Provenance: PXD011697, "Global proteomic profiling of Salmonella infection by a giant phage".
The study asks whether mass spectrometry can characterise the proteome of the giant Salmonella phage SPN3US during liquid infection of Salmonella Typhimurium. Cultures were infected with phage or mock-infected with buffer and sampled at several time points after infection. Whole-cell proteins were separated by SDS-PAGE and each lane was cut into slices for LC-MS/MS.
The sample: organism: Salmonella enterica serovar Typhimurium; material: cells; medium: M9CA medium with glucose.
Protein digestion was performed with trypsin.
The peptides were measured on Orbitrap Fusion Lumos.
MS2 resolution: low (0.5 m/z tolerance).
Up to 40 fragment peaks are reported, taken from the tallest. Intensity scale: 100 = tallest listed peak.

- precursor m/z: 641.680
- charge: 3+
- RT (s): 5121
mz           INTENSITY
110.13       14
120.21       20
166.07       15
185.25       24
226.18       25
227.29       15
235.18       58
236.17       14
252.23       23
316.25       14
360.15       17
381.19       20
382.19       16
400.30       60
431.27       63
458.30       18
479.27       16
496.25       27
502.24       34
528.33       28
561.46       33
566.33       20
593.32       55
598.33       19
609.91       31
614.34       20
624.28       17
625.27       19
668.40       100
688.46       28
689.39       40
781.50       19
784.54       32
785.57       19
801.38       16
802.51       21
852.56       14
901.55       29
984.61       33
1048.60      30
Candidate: (+42.01)-AVGEELC(+57.02)PQLGLTIPVGK, probability 30%
Peak identities: a2 185.25 | b3-H2O 252.23 | b4-H2O 381.19 | y4 400.30 | y5-NH3 496.25 | b5 528.33 | b10-H2O++ 561.46 | y6 614.34 | y8 784.54 | y8 isotope 785.57 | b7 801.38